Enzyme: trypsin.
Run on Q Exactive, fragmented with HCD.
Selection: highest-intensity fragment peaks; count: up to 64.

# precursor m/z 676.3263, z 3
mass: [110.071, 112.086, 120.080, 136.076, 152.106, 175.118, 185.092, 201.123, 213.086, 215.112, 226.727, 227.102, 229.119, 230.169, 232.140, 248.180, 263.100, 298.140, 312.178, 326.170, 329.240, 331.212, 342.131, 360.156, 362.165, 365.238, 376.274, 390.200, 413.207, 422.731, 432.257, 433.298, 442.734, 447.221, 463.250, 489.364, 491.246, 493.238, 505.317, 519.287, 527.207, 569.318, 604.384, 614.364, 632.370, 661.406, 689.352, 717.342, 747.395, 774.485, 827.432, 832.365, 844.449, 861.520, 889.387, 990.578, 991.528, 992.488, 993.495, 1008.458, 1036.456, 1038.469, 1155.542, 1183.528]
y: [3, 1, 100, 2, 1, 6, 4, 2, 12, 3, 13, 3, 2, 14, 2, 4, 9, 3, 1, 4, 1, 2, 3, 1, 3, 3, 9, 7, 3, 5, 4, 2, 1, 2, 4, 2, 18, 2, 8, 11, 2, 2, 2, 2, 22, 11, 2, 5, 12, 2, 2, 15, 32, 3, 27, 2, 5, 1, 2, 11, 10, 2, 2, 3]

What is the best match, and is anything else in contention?
(+229.16)-C(+57.02)TPEN(+0.98)GFFPDLSTVGR
Reliability: secure, 99%
Could also be: none in contention

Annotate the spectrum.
{"imm R-NH3": 112.086, "imm F": 120.080, "y1+": 175.118, "int. PD-CO": 185.092, "int. LS": 201.123, "int. PD": 213.086, "y2-NH3+": 215.112, "int. PE": 227.102, "int. DL": 229.119, "whole tag": 230.169, "y2+": 232.140, "int. PDL": 326.170, "y3+": 331.212, "int. PEN(+0.98)": 342.131, "int. FPD": 360.156, "b1+": 390.200, "int. PDLS": 413.207, "y8++": 422.731, "y4+": 432.257, "a2+": 463.250, "b2+": 491.246, "y5+": 519.287, "y6-H2O+": 614.364, "y6+": 632.370, "a4+": 689.352, "b4+": 717.342, "y7+": 747.395, "y8-NH3+": 827.432, "b5+": 832.365, "y8+": 844.449, "b6+": 889.387, "y9+": 991.528, "a7+": 1008.458, "b7+": 1036.456, "a8+": 1155.542, "b8+": 1183.528}

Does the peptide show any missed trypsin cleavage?
Count: 0.

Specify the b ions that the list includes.
b1, b2, b4, b5, b6, b7 and b8.

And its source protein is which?
LL-diaminopimelate aminotransferase, chloroplastic (DAP, Q93ZN9), residues 218 to 233.